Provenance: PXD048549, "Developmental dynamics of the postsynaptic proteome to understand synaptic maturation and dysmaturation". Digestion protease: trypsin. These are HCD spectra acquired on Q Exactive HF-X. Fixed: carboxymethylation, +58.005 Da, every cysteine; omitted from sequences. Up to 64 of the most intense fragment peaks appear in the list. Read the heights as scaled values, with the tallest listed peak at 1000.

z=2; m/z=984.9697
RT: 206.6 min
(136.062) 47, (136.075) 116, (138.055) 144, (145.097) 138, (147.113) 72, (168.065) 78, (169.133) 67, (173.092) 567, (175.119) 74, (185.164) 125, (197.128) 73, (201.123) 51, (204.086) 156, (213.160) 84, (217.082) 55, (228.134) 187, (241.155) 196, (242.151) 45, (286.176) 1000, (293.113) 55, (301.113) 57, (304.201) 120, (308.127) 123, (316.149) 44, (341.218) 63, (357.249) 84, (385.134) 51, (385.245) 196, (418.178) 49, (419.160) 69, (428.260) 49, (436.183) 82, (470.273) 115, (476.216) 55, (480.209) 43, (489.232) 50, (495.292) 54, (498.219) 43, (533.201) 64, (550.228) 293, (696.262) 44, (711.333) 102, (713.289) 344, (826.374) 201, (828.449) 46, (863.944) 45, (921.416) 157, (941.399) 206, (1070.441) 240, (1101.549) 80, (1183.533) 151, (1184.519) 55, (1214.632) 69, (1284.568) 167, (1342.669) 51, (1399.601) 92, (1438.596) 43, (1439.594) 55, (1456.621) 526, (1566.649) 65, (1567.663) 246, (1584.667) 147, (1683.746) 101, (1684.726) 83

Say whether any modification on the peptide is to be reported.
No, none.

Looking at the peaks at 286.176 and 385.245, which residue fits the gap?
Here the gap is 99.069, a match for valine (V) with its residue mass of 99.068.

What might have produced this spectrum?
TAIVQGDTLEDIYNQCK (prob. 99%)

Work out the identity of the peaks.
Y immonium = 136.075, a2 = 145.097, y1 = 147.113, b2 = 173.092, internal-IV-CO = 185.164, internal-IV = 213.160, internal-DT = 217.082, internal-VQ = 228.134, b3 = 286.176, internal-QGD = 301.113, y2 = 308.127, internal-IVQ = 341.218, a4 = 357.249, b4 = 385.245, y3-NH3 = 419.160, y3 = 436.183, b5-H2O = 495.292, y4-NH3 = 533.201, y4 = 550.228, y5-NH3 = 696.262, y5 = 713.289, y6 = 826.374, y7 = 941.399, y8 = 1070.441, y9 = 1183.533, y10 = 1284.568, y11 = 1399.601, y12-H2O = 1438.596, y12-NH3 = 1439.594, y12 = 1456.621, y13-NH3 = 1567.663, y13 = 1584.667, y14 = 1683.746

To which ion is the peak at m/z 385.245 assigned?
m/z 385.245 is identified as b4, representing the first 4 residues (TAIV), charge 1+.

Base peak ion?
At m/z 286.176: b3, corresponding to the first 3 residues (TAI), charge 1+.

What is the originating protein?
Disks large homolog 2 (Dlg2, Q91XM9, Mus musculus), residues 817 to 833 (other genes whose proteins hold it: 1).